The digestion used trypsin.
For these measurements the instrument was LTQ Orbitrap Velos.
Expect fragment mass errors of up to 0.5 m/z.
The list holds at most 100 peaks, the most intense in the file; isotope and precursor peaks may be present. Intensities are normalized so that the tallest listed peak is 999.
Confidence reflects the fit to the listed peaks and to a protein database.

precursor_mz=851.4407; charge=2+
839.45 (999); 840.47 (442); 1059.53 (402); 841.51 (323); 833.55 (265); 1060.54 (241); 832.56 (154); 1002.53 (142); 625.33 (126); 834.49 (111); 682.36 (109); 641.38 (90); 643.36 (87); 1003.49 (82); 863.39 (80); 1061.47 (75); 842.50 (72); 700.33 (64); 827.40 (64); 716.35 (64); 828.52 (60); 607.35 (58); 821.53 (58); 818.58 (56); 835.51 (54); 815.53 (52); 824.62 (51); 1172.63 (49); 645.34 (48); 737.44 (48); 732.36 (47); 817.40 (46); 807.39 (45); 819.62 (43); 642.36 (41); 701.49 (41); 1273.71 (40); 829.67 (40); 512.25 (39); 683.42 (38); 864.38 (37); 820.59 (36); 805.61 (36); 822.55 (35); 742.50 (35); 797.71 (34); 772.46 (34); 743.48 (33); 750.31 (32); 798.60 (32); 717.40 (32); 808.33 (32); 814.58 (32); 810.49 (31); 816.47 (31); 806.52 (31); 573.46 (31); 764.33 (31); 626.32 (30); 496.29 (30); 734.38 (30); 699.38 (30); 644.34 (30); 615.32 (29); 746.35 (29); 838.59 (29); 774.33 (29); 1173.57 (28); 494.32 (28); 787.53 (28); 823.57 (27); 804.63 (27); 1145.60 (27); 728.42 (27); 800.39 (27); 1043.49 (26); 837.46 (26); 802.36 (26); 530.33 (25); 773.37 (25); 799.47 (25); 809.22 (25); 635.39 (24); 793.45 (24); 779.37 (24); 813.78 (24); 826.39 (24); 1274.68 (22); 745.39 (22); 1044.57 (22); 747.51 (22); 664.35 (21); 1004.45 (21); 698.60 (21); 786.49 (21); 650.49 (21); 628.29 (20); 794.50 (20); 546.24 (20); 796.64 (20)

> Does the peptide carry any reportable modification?
No.

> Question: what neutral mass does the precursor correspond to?
First m/z − 1.00728, then × 2: 1700.867 Da.

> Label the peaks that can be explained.
y6 = 641.38 | y7 +T = 742.50 | y8 +P = 839.45 | y9 +Y = 1002.53 | y10 +G = 1059.53 | y11 +I = 1172.63 | y12 +T = 1273.71 | b6 = 643.36 | b7 +G = 700.33 | b8 +Y = 863.39 | b5-H2O = 512.25 | b6-H2O = 625.33 | b7-H2O = 682.36 | b10-H2O = 1043.49 | a6 = 615.32 | b6-H2O M+1 = 626.32 | y6 M+1 = 642.36 | b6 M+1 = 644.34 | b7-H2O M+1 = 683.42 | y8 M+1 = 840.47 | b8 M+1 = 864.38 | y9 M+1 = 1003.49 | b10-H2O M+1 = 1044.57 | y10 M+1 = 1060.54 | y11 M+1 = 1173.57 | y12 M+1 = 1274.68

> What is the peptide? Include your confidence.
  EVAETIGYPTPNLAAR (confidence 0.99)

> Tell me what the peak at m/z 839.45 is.
The ion y8 accounts for m/z 839.45: the last 8 residues (PTPNLAAR), charge 1+.

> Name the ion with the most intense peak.
Identity of m/z 839.45: y8 - the last 8 residues (PTPNLAAR), charge 1+.

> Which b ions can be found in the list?
b6, b7 and b8.

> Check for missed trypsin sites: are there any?
Count: 0.